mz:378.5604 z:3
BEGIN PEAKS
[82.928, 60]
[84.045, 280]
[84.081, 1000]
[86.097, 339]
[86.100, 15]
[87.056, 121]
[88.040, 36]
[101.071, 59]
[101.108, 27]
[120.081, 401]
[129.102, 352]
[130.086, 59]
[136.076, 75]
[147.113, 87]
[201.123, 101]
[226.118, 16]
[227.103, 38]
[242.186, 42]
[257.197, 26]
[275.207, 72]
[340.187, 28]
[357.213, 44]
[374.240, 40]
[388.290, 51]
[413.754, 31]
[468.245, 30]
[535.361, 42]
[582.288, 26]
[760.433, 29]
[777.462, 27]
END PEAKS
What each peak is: 84.08 Imm-K-NH3 | 120.08 Imm-F | 129.10 y_1-H2O | 86.10 Imm-L/I | 84.05 Imm-Q-NH3 | 87.06 Imm-N | 147.11 y_1 | 275.21 y_2 | 130.09 y_1-NH3 | 101.07 Imm-Q | 388.29 y_3 | 357.21 b_3 | 535.36 y_4 | 227.10 b_2-NH3 | 88.04 Imm-D | 468.25 b_4-NH3 | 760.43 y_6-NH3 | 340.19 b_3-NH3 | 101.11 a_1 | 777.46 y_6 | 582.29 b_5-NH3 | 257.20 y_2-H2O | 226.12 b_2-H2O
Ranked matches:
  KDLQNFLKK | confident, 99%
PTMs: none; Elemental formula: C52H88N14O14; Monoisotopic mass: 1132.6604 Da; Share of listed intensity explained: 90%; Backbone bonds with an ion: 5 of 8; Protein: Protein S100-A9 (S100A9, P06702); Position in protein: 43-51; Residues whose order the peaks leave open: K1-L3, Q4-N5

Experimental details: The sample was prepared from Homo sapiens. Quantitative label-free proteomics of neutrophil extracellular trap (NET) proteins released by ultra-pure neutrophils stimulated with PMA (NOX2-dependent) or the calcium ionophore A23187 (NOX2-independent) for 4 h. These runs hold NETs from three healthy donors, each stimulated with both agonists; the wider study also compares rheumatoid arthritis and lupus neutrophils. Recorded for this sample: material: neutrophil extracellular trap proteins (nuclease-released); treatment: PMA (phorbol 12-myristate 13-acetate); dose: 50 nM; time: 4 h stimulation; medium: RPMI 1640 with 2% human AB serum. The proteins underwent trypsin digestion. Source instrument: Q Exactive.